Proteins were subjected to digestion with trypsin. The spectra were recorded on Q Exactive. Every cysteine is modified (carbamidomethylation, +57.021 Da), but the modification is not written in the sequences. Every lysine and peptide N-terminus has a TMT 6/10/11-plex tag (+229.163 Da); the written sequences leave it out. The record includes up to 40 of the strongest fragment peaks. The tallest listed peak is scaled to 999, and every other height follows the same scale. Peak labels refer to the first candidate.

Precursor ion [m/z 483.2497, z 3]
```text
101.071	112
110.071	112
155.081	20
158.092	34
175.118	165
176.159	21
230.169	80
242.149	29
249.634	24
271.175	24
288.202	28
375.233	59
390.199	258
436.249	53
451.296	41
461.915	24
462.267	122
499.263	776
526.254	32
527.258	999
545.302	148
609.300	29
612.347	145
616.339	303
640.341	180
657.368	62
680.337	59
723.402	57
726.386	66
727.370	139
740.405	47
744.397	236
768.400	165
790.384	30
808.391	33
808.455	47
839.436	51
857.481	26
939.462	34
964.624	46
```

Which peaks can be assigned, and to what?
  101.071 imm Q
  110.071 imm H
  158.092 y1-NH3
  175.118 y1
  230.169 whole tag
  242.149 int IQ
  271.175 y2-NH3
  288.202 y2
  375.233 y3
  390.199 b1
  461.915 parent-CH4SO+++
  462.267 y4
  499.263 a2
  527.258 b2
  545.302 y5-CH4SO
  609.300 y5
  612.347 a3
  616.339 y6-CH4SO
  640.341 b3
  680.337 y6
  740.405 a4
  744.397 y7-CH4SO
  768.400 b4
  790.384 y7-H2O
  808.391 y7
  839.436 b5
  857.481 y8-CH4SO

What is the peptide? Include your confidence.
CHIQAM(ox)SSIR
Assignment confidence: firm

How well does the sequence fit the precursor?
The theoretical m/z is 483.2498, which gives an error of -0.1 ppm.

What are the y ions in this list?
y1, y2, y3, y4, y5, y6 and y7.

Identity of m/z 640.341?
The ion observed at m/z 640.341 is b3. It represents the first 3 residues (CHI), charge 1+.